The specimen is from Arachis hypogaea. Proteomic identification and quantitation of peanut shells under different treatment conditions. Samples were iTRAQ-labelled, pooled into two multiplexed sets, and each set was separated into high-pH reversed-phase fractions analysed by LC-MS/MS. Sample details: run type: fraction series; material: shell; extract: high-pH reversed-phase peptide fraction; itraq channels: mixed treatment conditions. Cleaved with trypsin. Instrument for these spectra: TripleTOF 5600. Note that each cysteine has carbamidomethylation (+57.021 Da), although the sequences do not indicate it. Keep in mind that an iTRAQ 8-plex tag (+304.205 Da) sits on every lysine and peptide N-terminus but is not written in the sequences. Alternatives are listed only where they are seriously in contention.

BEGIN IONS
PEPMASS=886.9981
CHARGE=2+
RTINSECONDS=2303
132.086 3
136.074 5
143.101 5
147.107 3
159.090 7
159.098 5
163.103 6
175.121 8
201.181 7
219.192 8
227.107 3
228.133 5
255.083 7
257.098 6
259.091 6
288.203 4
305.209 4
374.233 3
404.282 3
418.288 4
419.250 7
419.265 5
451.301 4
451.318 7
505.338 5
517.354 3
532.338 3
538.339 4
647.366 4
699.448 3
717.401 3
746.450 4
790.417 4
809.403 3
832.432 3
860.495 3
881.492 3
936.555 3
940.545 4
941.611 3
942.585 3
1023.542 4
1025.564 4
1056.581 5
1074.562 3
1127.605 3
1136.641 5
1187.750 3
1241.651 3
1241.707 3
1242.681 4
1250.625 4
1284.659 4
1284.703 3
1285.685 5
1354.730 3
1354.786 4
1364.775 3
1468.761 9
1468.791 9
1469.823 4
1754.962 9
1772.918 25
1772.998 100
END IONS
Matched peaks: 175.121 y1 | 288.203 y2 | 699.448 y6 | 1241.707 y11 | 1354.786 y12 | 419.250 b1 | 532.338 b2 | 832.432 b5 | 1074.562 b7 | 1056.581 b7-H2O | 1468.791 b11-NH3 | 305.209 whole tag
Proposed sequence: NLNADIEVLQAIR
Confidence: very likely
Modifications: only the fixed ones
Chemical formula: C70[13C]7H133N22[15N]O24
Matched intensity: 14%
Residues the ladder does not order: N3-D5, I6-E7, V8-A11